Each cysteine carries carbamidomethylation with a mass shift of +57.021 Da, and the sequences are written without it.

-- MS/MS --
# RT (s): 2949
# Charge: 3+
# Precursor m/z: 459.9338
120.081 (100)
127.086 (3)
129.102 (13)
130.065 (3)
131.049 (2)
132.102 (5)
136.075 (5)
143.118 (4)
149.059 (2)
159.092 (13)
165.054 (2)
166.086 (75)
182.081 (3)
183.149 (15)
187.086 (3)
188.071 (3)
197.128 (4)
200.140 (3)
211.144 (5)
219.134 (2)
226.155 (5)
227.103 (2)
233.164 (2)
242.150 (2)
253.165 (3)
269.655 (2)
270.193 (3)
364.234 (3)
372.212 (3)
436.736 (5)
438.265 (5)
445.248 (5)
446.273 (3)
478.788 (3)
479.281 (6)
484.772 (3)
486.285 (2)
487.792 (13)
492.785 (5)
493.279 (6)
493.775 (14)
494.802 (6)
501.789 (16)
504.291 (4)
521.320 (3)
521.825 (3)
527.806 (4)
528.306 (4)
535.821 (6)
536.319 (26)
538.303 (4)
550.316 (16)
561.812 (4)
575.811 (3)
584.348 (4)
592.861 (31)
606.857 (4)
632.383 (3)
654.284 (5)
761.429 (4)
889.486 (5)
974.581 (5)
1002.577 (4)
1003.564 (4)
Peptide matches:
1. LRFSKEQLPIF (0.99)
Elemental formula: C66H104N16O16 | Monoisotopic mass: 1376.7816 Da | Precursor mass error: -1.5 ppm | Share of listed intensity explained: 55% | Bond coverage: 8 of 10 | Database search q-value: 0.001 | Protein: Transcription factor A, mitochondrial (TFAM, Q00059) | Location: 58-68
Peak assignments:
  120.081 imm(F)
  127.086 b2-NH3++
  166.086 y1
  183.149 internal LP-CO
  211.144 internal LP
  242.150 internal QL
  253.165 b2-NH3
  270.193 b2
  372.212 b6-H2O++
  436.736 b7-NH3++
  445.248 b7++
  486.285 b4-H2O
  492.785 b8-H2O++
  493.279 b8-NH3++
  501.789 b8++
  504.291 b4
  550.316 b9++
  606.857 b10++
  632.383 b5
  761.429 b6
  889.486 b7
  974.581 a8
  1002.577 b8

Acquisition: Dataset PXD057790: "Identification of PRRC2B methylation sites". The sample material stems from Homo sapiens. The study asks whether arginines in the RG-rich regions of the human RNA-binding protein PRRC2B are methylated. HA-tagged PRRC2B was immunoprecipitated from transfected HEK 293T cells, digested with chymotrypsin and analysed by LC-MS/MS to map methylated arginines. enzyme=chymotrypsin. Spectra were recorded on Q Exactive using HCD fragmentation.